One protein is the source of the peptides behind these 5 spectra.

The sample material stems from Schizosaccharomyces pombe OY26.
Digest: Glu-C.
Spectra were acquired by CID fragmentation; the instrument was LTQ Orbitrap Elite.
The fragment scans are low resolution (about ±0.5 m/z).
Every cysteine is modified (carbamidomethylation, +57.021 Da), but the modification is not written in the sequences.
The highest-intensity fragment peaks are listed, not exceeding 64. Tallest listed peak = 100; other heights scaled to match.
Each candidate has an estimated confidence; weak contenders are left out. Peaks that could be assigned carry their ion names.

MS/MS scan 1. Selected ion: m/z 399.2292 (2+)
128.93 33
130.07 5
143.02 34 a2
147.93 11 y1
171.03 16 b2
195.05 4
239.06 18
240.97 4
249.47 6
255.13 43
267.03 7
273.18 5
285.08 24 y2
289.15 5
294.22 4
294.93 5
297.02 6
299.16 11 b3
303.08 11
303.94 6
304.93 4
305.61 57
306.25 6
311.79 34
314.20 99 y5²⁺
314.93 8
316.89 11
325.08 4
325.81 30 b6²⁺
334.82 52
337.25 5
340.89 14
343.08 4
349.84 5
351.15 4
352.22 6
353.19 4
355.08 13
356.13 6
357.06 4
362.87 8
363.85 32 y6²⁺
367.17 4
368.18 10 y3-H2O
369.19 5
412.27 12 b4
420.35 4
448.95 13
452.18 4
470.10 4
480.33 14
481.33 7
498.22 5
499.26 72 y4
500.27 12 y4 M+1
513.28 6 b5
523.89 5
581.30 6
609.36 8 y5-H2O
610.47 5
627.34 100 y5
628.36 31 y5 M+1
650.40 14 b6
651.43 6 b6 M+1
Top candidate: AVKLTHE
Assignment confidence: confident

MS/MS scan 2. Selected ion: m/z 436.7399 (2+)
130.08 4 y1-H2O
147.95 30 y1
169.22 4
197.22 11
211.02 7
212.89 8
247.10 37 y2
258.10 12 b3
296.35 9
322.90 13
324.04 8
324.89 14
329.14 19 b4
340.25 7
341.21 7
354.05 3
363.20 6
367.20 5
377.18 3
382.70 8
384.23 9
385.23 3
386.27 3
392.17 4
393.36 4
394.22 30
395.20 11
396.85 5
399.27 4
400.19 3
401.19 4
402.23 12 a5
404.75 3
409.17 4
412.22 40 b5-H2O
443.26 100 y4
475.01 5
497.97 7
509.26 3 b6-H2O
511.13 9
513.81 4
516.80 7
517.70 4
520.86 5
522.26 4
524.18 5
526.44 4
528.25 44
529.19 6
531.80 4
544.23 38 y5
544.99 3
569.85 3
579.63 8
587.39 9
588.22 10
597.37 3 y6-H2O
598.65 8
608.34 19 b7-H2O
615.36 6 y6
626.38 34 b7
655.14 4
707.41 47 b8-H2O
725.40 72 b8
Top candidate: SGLATPVVE
Assignment confidence: confident

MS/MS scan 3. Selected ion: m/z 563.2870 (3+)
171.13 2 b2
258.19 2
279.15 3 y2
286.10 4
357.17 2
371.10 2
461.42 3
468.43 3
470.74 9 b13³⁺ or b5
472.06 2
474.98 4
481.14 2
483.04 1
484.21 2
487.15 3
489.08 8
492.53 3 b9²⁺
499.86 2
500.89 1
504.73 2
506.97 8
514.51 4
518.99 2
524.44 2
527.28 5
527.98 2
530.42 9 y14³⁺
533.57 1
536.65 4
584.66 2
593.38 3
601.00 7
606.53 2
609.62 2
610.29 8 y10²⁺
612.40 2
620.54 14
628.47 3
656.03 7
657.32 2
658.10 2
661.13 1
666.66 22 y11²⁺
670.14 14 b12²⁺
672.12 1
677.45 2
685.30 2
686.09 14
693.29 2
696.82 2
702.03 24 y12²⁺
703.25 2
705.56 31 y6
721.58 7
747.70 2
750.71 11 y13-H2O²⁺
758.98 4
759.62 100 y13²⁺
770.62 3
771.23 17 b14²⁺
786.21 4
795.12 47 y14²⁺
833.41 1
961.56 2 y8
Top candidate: VADAIEKKQFAHAME
Assignment confidence: confident

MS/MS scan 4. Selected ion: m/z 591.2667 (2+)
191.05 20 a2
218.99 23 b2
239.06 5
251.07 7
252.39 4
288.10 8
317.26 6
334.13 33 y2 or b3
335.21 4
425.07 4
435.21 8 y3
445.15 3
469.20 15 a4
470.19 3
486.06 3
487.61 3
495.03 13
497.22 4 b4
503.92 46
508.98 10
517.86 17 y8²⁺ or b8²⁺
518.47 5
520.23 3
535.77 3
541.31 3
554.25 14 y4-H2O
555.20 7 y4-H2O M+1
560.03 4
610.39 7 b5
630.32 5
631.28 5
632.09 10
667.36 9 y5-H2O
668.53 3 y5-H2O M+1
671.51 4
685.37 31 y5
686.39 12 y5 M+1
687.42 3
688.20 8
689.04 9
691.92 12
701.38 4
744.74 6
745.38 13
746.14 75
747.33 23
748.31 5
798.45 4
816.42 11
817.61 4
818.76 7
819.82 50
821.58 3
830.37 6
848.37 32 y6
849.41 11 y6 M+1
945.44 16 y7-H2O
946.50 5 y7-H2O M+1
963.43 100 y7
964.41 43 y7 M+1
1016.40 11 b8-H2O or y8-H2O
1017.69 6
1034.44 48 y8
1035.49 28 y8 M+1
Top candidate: FADYLHTWE
Assignment confidence: confident

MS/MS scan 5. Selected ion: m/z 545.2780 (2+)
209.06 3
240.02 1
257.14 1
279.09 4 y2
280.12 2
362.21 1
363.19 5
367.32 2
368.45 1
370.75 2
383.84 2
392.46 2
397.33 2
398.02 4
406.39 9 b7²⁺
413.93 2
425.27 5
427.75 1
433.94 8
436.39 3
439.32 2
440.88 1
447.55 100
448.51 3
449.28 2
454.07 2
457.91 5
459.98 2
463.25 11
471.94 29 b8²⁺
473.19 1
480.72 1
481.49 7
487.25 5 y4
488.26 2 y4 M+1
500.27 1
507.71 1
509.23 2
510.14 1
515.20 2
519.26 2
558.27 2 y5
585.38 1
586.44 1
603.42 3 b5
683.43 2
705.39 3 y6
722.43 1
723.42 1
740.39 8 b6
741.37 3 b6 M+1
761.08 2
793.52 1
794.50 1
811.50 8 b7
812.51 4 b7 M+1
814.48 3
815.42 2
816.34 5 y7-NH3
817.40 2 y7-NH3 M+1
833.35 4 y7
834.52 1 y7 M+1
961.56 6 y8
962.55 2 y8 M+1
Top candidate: KKQFAHAME
Assignment confidence: confident

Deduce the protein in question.
ATP-dependent 6-phosphofructokinase (pfk1, O42938).

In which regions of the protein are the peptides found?
SGLATPVVE (171-179), AVKLTHE (531-537), VADAIEKKQFAHAME (538-552), KKQFAHAME (544-552), FADYLHTWE (558-566).

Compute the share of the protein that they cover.
Coverage 4% (40/942 residues).